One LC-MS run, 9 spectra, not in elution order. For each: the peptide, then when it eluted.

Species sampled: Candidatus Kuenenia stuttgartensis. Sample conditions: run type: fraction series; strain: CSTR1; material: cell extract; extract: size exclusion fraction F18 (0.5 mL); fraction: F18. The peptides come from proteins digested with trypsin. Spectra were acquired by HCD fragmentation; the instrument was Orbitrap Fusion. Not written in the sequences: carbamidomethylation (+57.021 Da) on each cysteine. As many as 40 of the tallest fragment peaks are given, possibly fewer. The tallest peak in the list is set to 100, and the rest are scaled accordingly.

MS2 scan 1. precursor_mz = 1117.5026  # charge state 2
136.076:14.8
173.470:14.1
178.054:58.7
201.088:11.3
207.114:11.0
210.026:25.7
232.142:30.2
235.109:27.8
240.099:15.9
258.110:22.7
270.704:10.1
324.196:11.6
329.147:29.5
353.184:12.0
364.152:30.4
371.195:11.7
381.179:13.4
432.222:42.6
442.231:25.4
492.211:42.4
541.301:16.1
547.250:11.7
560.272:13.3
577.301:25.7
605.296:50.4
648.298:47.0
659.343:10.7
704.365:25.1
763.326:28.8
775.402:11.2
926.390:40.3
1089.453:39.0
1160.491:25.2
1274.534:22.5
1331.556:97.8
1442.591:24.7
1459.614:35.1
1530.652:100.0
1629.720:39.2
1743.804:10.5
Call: YAEQLVAQGNAYYDTDAEGR, very high
Assignments: immonium Y = 136.076, int(AE) = 201.088, a2 = 207.114, y2 = 232.142, b2 = 235.109, int(EQ-18) = 240.099, int(EQ) = 258.110, int(AEQ) = 329.147, int(EQL-18) = 353.184, b3 = 364.152, int(EQL) = 371.195, y4 = 432.222, int(AEQL) = 442.231, b4 = 492.211, y5 = 547.250, a5 = 577.301, b5 = 605.296, y6 = 648.298, b6 = 704.365, y7 = 763.326, b7 = 775.402, y8 = 926.390, y9 = 1089.453, y10 = 1160.491, y11 = 1274.534, y12 = 1331.556, y13-17 = 1442.591, y13 = 1459.614, y14 = 1530.652, y15 = 1629.720
Eluted at 23.5 min

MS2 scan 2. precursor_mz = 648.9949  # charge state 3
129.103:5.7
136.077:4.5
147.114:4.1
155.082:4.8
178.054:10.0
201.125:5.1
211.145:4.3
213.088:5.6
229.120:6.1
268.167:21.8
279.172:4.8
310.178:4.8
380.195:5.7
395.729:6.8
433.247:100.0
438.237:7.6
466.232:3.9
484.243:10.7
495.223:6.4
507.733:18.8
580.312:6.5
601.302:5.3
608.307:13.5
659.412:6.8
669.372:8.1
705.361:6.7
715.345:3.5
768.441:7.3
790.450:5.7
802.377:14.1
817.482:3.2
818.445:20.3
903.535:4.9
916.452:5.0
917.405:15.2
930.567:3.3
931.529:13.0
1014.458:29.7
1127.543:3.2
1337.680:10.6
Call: LDELHPLLPDSNYGAYK, very high
Assignments: y1-18 = 129.103, immonium Y = 136.077, y1 = 147.114, a2 = 201.125, int(PL) = 211.145, int(PD) = 213.088, b2 = 229.120, y2 = 310.178, int(ELH) = 380.195, y4 = 438.237, int(DELH) = 495.223, y9^2+ = 507.733, a5 = 580.312, y5 = 601.302, b5 = 608.307, b6 = 705.361, y6 = 715.345, a7 = 790.450, y7 = 802.377, b7 = 818.445, a8 = 903.535, y16^2+ = 916.452, y8 = 917.405, b8 = 931.529, y9 = 1014.458, y10 = 1127.543, y12 = 1337.680
Eluted at 25.5 min

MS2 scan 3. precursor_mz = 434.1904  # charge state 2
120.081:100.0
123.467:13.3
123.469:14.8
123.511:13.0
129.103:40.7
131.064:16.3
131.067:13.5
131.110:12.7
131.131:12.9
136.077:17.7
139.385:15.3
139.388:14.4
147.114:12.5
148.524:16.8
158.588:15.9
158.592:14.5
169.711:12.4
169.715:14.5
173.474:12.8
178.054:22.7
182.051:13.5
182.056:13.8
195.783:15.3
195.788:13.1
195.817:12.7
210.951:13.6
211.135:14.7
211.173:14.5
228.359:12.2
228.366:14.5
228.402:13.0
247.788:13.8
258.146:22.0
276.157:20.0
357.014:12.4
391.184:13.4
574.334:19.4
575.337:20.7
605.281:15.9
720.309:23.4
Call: FDDVDEK, very high
Assignments: immonium F = 120.081, y1-18 = 129.103, y1 = 147.114, y2-18 = 258.146, y2 = 276.157, y3 = 391.184, y5 = 605.281, y6 = 720.309
Eluted at 13.6 min

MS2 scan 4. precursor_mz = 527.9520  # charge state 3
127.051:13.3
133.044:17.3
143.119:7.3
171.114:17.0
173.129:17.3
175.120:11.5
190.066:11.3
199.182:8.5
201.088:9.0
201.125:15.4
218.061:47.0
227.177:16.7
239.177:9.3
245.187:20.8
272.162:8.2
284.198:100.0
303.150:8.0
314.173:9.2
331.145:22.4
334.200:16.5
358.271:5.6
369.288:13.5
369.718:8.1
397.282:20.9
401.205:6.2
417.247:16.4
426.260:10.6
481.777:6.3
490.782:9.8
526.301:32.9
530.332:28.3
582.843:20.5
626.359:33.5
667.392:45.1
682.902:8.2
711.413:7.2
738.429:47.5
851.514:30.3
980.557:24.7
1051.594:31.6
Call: CGLSLAELAHLIER, very high
Assignments: a1 = 133.044, int(GL-28) = 143.119, int(GL) = 171.114, int(LS-28) = 173.129, y1 = 175.120, a2 = 190.066, int(LI-28) = 199.182, int(AE) = 201.088, int(LS) = 201.125, b2 = 218.061, int(LI) = 227.177, int(SLA) = 272.162, a3 = 303.150, int(LAE) = 314.173, b3 = 331.145, y5^2+ = 334.200, y6^2+ = 369.718, int(SLAE) = 401.205, y3 = 417.247, y7^2+ = 426.260, y8-18^2+ = 481.777, y8^2+ = 490.782, y9^2+ = 526.301, y4 = 530.332, y10^2+ = 582.843, y11^2+ = 626.359, y5 = 667.392, y12^2+ = 682.902, y13^2+ = 711.413, y6 = 738.429, y7 = 851.514, y8 = 980.557, y9 = 1051.594
Eluted at 32.3 min

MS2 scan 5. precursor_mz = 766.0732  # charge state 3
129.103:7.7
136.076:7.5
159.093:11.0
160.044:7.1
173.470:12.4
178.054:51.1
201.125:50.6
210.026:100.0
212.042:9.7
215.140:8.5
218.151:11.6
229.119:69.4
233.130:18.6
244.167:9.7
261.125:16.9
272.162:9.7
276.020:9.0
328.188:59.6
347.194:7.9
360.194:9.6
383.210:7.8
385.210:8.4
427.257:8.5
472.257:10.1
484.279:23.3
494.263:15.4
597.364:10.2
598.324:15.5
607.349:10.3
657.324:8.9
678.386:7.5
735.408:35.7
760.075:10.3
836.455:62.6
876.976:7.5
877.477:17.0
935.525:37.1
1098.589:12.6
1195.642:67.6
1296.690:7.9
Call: DIVVGISTGGTTPYVTGALFEAK, very high
Assignments: y1-18 = 129.103, immonium Y = 136.076, a2 = 201.125, y2 = 218.151, b2 = 229.119, int(PY-28) = 233.130, int(PY) = 261.125, b3 = 328.188, y3 = 347.194, int(PYV) = 360.194, b4 = 427.257, b5 = 484.279, y4 = 494.263, b6 = 597.364, y11^2+ = 598.324, y5 = 607.349, y6 = 678.386, y7 = 735.408, parent-18^3+ = 760.075, y8 = 836.455, y9 = 935.525, y10 = 1098.589, y11 = 1195.642, y12 = 1296.690
Eluted at 32.7 min

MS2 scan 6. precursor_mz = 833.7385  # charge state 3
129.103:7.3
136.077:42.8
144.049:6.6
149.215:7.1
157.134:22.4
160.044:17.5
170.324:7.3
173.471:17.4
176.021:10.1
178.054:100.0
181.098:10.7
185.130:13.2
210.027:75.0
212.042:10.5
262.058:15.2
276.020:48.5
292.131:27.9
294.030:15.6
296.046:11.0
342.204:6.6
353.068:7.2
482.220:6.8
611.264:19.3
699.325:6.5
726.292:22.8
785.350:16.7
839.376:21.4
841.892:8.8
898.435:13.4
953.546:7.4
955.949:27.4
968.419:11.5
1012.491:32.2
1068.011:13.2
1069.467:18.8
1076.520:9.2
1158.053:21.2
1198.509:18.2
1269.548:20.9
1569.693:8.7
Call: ALYQLDLLGDKAETEIDEFCR, very high
Assignments: immonium Y = 136.077, a2 = 157.134, b2 = 185.130, int(YQ) = 292.131, int(LDL) = 342.204, y3 = 482.220, y4 = 611.264, y11^2+ = 699.325, y5 = 726.292, y13^2+ = 785.350, y6 = 839.376, y14^2+ = 841.892, y15^2+ = 898.435, y16^2+ = 955.949, y7 = 968.419, y17^2+ = 1012.491, y18-17^2+ = 1068.011, y8 = 1069.467, y18^2+ = 1076.520, y19^2+ = 1158.053, y9 = 1198.509, y10 = 1269.548, y13 = 1569.693
Eluted at 31.7 min

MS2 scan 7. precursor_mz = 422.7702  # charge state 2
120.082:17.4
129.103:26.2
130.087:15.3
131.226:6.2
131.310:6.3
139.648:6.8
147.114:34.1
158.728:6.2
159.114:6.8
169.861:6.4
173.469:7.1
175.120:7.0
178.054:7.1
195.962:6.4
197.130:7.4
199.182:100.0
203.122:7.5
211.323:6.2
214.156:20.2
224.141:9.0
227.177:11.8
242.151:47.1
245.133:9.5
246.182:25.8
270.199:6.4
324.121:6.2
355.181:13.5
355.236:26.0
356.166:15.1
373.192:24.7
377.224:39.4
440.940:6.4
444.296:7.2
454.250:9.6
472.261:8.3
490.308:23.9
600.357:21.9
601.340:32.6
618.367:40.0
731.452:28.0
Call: IIQIMVK, very high
Assignments: y1-18 = 129.103, y1-17 = 130.087, y1 = 147.114, a2 = 199.182, int(IQ-28) = 214.156, b2 = 227.177, int(IQ) = 242.151, int(IM) = 245.133, y2 = 246.182, b3 = 355.236, int(QIM) = 373.192, y3 = 377.224, int(QIMV) = 472.261, y4 = 490.308, y5-17 = 601.340, y5 = 618.367, y6 = 731.452
Eluted at 21.7 min

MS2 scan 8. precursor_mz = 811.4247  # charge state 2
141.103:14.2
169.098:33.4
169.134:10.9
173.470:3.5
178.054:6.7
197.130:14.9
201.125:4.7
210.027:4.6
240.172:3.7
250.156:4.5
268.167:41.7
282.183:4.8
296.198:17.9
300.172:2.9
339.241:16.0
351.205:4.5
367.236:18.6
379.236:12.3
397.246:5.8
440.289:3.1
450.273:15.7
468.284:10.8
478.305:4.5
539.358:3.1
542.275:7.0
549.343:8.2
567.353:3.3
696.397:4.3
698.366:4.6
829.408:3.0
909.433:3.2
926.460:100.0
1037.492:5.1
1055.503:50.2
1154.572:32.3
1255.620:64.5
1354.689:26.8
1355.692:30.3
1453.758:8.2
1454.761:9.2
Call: APVVTVEPMGVFYGR, very high
Assignments: a2 = 141.103, b2 = 169.098, int(PV-28) = 169.134, int(PV) = 197.130, int(VT) = 201.125, a3 = 240.172, b3-18 = 250.156, b3 = 268.167, int(PVV) = 296.198, a4 = 339.241, b4 = 367.236, int(PVVT) = 397.246, a5 = 440.289, b5-18 = 450.273, b5 = 468.284, a6 = 539.358, y4 = 542.275, b6-18 = 549.343, b6 = 567.353, b7 = 696.397, y6 = 698.366, y7 = 829.408, y8-17 = 909.433, y8 = 926.460, y9-18 = 1037.492, y9 = 1055.503, y10 = 1154.572, y11 = 1255.620, y12 = 1354.689, y12 isotope = 1355.692, y13 = 1453.758, y13 isotope = 1454.761
Eluted at 28.7 min

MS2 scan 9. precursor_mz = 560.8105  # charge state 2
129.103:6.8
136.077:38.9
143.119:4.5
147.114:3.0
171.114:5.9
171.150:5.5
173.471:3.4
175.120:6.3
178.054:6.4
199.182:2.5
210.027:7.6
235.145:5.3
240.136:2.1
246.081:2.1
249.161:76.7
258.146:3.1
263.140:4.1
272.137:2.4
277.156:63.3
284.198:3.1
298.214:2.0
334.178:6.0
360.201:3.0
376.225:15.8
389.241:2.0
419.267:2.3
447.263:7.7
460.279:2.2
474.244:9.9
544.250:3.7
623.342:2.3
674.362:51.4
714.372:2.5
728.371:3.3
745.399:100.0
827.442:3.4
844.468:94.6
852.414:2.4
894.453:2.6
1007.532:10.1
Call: LYVAISNANR, very high
Assignments: immonium Y = 136.077, int(VA-28) = 143.119, int(VA) = 171.114, y1 = 175.120, int(YV-28) = 235.145, a2 = 249.161, int(YV) = 263.140, y2-17 = 272.137, b2 = 277.156, int(VAI) = 284.198, int(YVA) = 334.178, y3 = 360.201, b3 = 376.225, a4 = 419.267, b4 = 447.263, y4 = 474.244, y5-17 = 544.250, y6 = 674.362, y7-17 = 728.371, y7 = 745.399, y8-17 = 827.442, y8 = 844.468, y9 = 1007.532
Eluted at 19.2 min